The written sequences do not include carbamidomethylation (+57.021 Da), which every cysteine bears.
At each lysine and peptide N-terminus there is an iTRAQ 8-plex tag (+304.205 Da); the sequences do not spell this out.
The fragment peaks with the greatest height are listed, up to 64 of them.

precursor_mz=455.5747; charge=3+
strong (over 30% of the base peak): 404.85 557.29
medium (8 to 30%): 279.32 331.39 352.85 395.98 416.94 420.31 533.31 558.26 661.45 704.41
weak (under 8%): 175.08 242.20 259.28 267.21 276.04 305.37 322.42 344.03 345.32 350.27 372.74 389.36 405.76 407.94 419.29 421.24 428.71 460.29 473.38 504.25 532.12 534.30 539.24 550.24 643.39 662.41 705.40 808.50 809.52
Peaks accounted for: 345.32 = y3 +GIR; 460.29 = y4 +D; 557.29 = y5 +P; 279.32 = y5++; 704.41 = y6 +M[+15.9949]; 352.85 = y6++; 416.94 = y7++ +Q; 473.38 = y8++ +I; 420.31 = b1 +D; 533.31 = b2 +I; 267.21 = b2++; 661.45 = b3 +Q; 331.39 = b3++; 808.50 = b4 +M[+15.9949]; 404.85 = b4++; 407.94 = y7-H2O++; 395.98 = b4-H2O++; 421.24 = b1 isotope; 534.30 = b2 isotope; 558.26 = y5 isotope; 662.41 = b3 isotope; 705.40 = y6 isotope; 809.52 = b4 isotope
Suggested sequence: DIQM[+15.9949]PDGIR [near certain]
Mods: oxidation on M4
Calculated monoisotopic mass: 1363.7073 Da
Backbone bonds with an ion: 6 of 8
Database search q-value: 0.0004

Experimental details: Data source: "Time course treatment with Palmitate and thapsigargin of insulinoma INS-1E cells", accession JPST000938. Organism of origin: Rattus rattus. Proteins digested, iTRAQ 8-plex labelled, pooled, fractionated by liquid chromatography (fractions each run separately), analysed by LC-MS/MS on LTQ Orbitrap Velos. Sample conditions: material: INS-1E insulinoma cells; strain: INS-1E. The sample was digested using trypsin. Fragmentation by CID; spectra measured on LTQ Orbitrap Velos. The fragment scans are low resolution (about ±0.5 m/z).